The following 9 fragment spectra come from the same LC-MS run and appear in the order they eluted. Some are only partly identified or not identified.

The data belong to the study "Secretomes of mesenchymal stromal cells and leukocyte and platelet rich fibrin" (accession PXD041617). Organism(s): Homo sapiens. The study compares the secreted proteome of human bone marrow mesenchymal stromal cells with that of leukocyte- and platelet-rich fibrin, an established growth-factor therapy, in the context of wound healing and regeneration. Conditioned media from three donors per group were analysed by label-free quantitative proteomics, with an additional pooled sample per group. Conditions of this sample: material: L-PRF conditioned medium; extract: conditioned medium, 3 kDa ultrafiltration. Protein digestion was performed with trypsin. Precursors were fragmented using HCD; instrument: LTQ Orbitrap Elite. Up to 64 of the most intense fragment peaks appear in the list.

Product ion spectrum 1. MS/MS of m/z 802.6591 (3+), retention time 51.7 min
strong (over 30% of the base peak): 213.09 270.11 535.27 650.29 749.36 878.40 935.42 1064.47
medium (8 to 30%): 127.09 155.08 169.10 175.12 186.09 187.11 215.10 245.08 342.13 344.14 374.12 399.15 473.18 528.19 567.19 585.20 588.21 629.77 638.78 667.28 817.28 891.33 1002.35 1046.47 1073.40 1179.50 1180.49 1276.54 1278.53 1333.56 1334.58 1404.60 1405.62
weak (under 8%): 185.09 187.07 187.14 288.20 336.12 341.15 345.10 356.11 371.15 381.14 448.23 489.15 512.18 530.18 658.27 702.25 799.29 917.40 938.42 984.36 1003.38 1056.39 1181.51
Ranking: {"VDEEDGGDGQAGPDEGEVDSC(+57.02)LR": 0.99}
Modifications: carbamidomethylation on C21 | Protein match: Actin-related protein 2/3 complex subunit 5 (ARPC5, O15511)
Peak identities: 175.12 -> y1, 288.20 -> y2, 448.23 -> y3, 535.27 -> y4, 650.29 -> y5, 749.36 -> y6, 878.40 -> y7, 935.42 -> y8, 1064.47 -> y9, 1179.50 -> y10, 1276.54 -> y11, 638.78 -> y11++, 1333.56 -> y12, 667.28 -> y12++, 1404.60 -> y13, 215.10 -> b2, 344.14 -> b3, 473.18 -> b4, 588.21 -> b5, 702.25 -> b7, 817.28 -> b8, 1073.40 -> b11, 629.77 -> y11-H2O++, 984.36 -> b10-H2O, 187.11 -> a2, 127.09 -> GP-CO internal, 155.08 -> GP internal, 185.09 -> PD-CO internal, 186.09 -> GQ internal, 187.07 -> EG internal, 213.09 -> PD internal, 245.08 -> DE internal, 270.11 -> GPD internal, 341.15 -> AGPD internal, 342.13 -> PDE internal, 345.10 -> DGGD internal, 356.11 -> DEE-H2O internal, 374.12 -> DEE internal, 399.15 -> GPDE internal, 489.15 -> DEED internal, 528.19 -> PDEGE internal, 1405.62 -> y13 isotope

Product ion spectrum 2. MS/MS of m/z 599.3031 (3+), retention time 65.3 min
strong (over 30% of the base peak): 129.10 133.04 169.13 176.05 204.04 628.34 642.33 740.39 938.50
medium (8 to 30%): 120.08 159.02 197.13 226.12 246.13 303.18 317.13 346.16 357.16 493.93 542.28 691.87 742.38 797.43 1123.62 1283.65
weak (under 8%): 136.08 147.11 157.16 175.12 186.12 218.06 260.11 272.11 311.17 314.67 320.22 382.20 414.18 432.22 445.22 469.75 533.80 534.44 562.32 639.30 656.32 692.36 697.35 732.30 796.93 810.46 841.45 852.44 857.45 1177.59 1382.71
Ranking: {"(+43.01)-C(+57.02)LPVC(+57.02)GKPVNPVEQR": 0.90}
Modifications: carbamylation on the N-terminus, carbamidomethylation on C1 and carbamidomethylation on C5 | Protein match: Complement C1r subcomponent (C1R, P00736)
Peak identities: 175.12 -> y1, 303.18 -> y2, 432.22 -> y3, 628.34 -> y5, 314.67 -> y5++, 742.38 -> y6, 841.45 -> y7, 938.50 -> y8, 469.75 -> y8++, 533.80 -> y9++, 1123.62 -> y10, 562.32 -> y10++, 1283.65 -> y11, 642.33 -> y11++, 1382.71 -> y12, 691.87 -> y12++, 740.39 -> y13++, 493.93 -> y13+++, 796.93 -> y14++, 204.04 -> b1, 317.13 -> b2, 414.18 -> b3, 176.05 -> a1, 169.13 -> PV-CO internal, 186.12 -> GK internal, 197.13 -> PV internal, 218.06 -> C(+57.02)G internal, 260.11 -> VC(+57.02) internal, 311.17 -> PVN internal, 346.16 -> C(+57.02)GK internal, 357.16 -> PVC(+57.02) internal, 445.22 -> VC(+57.02)GK internal, 542.28 -> PVC(+57.02)GK internal, 133.04 -> immonium C(cam)

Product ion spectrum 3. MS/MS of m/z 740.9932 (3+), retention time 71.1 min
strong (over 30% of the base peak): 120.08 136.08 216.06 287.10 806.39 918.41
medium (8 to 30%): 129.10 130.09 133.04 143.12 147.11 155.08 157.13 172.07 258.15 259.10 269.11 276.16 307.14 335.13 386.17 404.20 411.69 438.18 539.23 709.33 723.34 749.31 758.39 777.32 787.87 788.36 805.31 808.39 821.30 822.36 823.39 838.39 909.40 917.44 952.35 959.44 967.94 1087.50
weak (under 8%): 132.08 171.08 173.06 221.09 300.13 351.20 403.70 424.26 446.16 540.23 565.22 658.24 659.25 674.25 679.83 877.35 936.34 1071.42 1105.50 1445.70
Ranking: {"(+43.01)-GDAVC(+57.02)TESGWRPLPSC(+57.02)EEK": 0.85, "other": 0.15}
Modifications: carbamylation on the N-terminus, carbamidomethylation on C5 and carbamidomethylation on C16 | Protein match: Complement factor H (CFH, P08603)
Peak identities: 147.11 -> y1, 276.16 -> y2, 565.22 -> y4, 749.31 -> y6, 959.44 -> y8, 679.83 -> y11++, 1445.70 -> y12, 723.34 -> y12++, 787.87 -> y13++, 838.39 -> y14++, 918.41 -> y15++, 967.94 -> y16++, 216.06 -> b2, 287.10 -> b3, 386.17 -> b4, 129.10 -> y1-H2O, 130.09 -> y1-NH3, 258.15 -> y2-H2O, 909.40 -> y15-H2O++, 259.10 -> a3, 133.04 -> immonium C(cam)

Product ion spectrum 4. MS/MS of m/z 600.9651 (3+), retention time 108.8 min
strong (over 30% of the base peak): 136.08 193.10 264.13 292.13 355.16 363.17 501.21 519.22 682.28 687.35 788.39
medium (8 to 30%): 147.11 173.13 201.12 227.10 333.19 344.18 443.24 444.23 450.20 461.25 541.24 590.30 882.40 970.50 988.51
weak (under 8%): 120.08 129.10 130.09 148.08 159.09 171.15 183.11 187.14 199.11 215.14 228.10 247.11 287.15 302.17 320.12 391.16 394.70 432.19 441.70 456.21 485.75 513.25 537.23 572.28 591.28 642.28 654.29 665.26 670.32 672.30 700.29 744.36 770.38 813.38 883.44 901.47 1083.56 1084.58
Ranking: {"(+57.02)-YAASSYLSLTPEQWK": 0.75, "other": 0.25}
Peak identities: 147.11 -> y1, 333.19 -> y2, 461.25 -> y3, 590.30 -> y4, 687.35 -> y5, 344.18 -> y5++, 788.39 -> y6, 394.70 -> y6++, 901.47 -> y7, 988.51 -> y8, 292.13 -> b2, 363.17 -> b3, 450.20 -> b4, 537.23 -> b5, 700.29 -> b6, 813.38 -> b7, 129.10 -> y1-H2O, 130.09 -> y1-NH3, 443.24 -> y3-H2O, 444.23 -> y3-NH3, 572.28 -> y4-H2O, 670.32 -> y5-NH3, 770.38 -> y6-H2O, 970.50 -> y8-H2O, 485.75 -> y8-H2O++, 1084.58 -> y9-NH3, 432.19 -> b4-H2O, 519.22 -> b5-H2O, 682.28 -> b6-H2O, 882.40 -> b8-H2O, 193.10 -> a1, 264.13 -> a2, 672.30 -> a6, 173.13 -> LS-CO internal, 183.11 -> LS-H2O internal, 187.14 -> LT-CO internal, 199.11 -> TP internal, 201.12 -> LS internal, 215.14 -> LT internal, 227.10 -> PE internal, 302.17 -> SLT internal, 355.16 -> PEQ internal, 456.21 -> TPEQ internal, 541.24 -> PEQW internal, 136.08 -> immonium Y, 159.09 -> immonium W

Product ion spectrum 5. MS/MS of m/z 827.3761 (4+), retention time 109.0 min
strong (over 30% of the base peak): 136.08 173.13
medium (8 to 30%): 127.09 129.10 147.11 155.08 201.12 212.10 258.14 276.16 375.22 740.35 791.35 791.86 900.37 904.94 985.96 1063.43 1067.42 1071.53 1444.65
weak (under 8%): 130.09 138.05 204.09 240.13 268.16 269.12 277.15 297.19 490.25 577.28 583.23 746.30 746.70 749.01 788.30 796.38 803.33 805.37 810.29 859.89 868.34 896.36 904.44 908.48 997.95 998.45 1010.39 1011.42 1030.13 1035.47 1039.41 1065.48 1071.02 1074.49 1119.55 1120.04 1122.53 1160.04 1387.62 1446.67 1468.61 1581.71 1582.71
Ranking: unidentified

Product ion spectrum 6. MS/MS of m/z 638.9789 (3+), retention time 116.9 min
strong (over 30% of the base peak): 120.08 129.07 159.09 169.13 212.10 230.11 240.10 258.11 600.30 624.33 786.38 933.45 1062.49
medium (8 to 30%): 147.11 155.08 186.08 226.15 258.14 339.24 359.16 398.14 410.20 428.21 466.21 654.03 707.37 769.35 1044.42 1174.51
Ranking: {"EQLGPVTQEFWD(-18.01)NLEK": 0.55, "EQLGPVTQEFWDNLE(-18.01)K": 0.30}
Too few site-determining ions to place the modification firmly.
Peak identities, taking the likeliest candidate: 147.11 -> y1, 600.30 -> y5, 786.38 -> y6, 933.45 -> y7, 1062.49 -> y8, 258.11 -> b2, 428.21 -> b4, 624.33 -> b6, 258.14 -> y2-H2O, 769.35 -> y6-NH3, 240.10 -> b2-H2O, 410.20 -> b4-H2O, 707.37 -> b7-H2O, 230.11 -> a2, 155.08 -> GP internal, 359.16 -> TQE internal, 398.14 -> WD(-18.01)N internal, 120.08 -> immonium F, 159.09 -> immonium W

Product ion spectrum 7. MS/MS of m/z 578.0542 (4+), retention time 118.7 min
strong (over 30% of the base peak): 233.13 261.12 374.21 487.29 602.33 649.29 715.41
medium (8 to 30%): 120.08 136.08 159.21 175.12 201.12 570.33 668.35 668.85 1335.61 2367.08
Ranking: {"PYILTVPGHLDEMQLDIQAR": 0.90}
Modifications: none
Peak identities: 175.12 -> y1, 602.33 -> y5, 715.41 -> y6, 261.12 -> b2, 374.21 -> b3, 487.29 -> b4, 668.35 -> b12++, 570.33 -> b5-H2O, 233.13 -> a2, 201.12 -> TV internal, 649.29 -> PGHLDE internal, 136.08 -> immonium Y, 668.85 -> b12++ isotope

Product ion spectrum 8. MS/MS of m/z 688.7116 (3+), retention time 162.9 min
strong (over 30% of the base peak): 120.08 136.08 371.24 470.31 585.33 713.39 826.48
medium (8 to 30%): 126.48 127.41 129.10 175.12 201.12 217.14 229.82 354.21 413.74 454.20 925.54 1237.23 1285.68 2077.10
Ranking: {"SNQTLSLFFTVLQDVPVR": 0.90}
Modifications: none | Protein match: Alpha-2-macroglobulin (A2M, P01023)
Peak identities: 175.12 -> y1, 371.24 -> y3, 470.31 -> y4, 585.33 -> y5, 713.39 -> y6, 826.48 -> y7, 413.74 -> y7++, 925.54 -> y8, 354.21 -> y3-NH3, 201.12 -> LS internal, 120.08 -> immonium F

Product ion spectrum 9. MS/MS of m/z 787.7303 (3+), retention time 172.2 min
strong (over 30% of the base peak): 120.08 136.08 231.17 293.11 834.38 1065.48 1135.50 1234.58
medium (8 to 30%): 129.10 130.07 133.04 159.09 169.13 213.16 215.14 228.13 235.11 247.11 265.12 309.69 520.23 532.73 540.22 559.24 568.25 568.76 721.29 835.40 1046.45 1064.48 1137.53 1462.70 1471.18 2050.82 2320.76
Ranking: {"DFGTHYITEAVLGGIYEYTLV": 0.90}
Modifications: none | Protein match: Complement component C8 beta chain (C8B, P07358)
Peak identities: 231.17 -> y2, 721.29 -> b6, 834.38 -> b7, 1064.48 -> b9, 532.73 -> b9++, 1135.50 -> b10, 568.25 -> b10++, 1234.58 -> b11, 213.16 -> y2-H2O, 540.22 -> b5-H2O, 1046.45 -> b9-H2O, 235.11 -> a2, 215.14 -> IT internal, 228.13 -> LGG internal, 247.11 -> YT-H2O internal, 265.12 -> YT internal, 293.11 -> YE internal, 120.08 -> immonium F, 136.08 -> immonium Y, 1065.48 -> b9 isotope